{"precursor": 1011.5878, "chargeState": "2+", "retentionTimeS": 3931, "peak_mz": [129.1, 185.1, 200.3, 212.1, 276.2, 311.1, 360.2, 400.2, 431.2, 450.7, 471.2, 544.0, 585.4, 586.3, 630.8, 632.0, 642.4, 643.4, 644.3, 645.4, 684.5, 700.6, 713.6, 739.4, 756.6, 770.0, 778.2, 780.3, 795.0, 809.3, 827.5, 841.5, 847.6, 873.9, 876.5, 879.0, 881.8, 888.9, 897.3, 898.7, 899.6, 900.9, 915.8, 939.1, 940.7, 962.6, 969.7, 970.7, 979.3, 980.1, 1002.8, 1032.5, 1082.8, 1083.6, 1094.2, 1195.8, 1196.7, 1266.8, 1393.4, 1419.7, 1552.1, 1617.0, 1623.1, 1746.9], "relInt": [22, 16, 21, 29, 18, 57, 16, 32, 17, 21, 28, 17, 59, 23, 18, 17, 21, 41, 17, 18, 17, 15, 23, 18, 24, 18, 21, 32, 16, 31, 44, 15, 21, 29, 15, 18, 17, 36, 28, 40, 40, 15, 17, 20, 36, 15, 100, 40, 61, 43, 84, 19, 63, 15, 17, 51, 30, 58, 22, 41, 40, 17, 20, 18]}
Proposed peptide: (cam)-ATVAAGDLALIAGQKPVITR, likely, 65%
Observed mass: 2021.161 Da
Fragment matches: 129.1 (b1) | 212.1 (b2-H2O) | 276.2 (y2) | 400.2 (b4) | 471.2 (b5) | 585.4 (y5) | 586.3 (y5 isotope) | 643.4 (b7) | 644.3 (b7 isotope) | 713.6 (y6) | 756.6 (b8) | 827.5 (b9) | 841.5 (y7) | 847.6 (y17^2) | 897.3 (y18^2) | 898.7 (y8) | 940.7 (b10) | 969.7 (y9) | 970.7 (y9 isotope) | 1002.8 (p-H2O^2) | 1082.8 (y10) | 1083.6 (y10 isotope) | 1195.8 (y11) | 1196.7 (y11 isotope) | 1266.8 (y12) | 1552.1 (y15) | 1617.0 (b17-NH3) | 1623.1 (y16) | 1746.9 (b18)

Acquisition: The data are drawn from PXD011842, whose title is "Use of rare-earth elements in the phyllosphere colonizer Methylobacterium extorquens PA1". The origin of the sample is Methylorubrum extorquens PA1. Sample details: strain: PA1; material: bacterial cells. The digest was prepared with trypsin. Mass spectrometer Orbitrap Fusion, fragmentation HCD. Expect fragment mass errors of up to 0.5 m/z.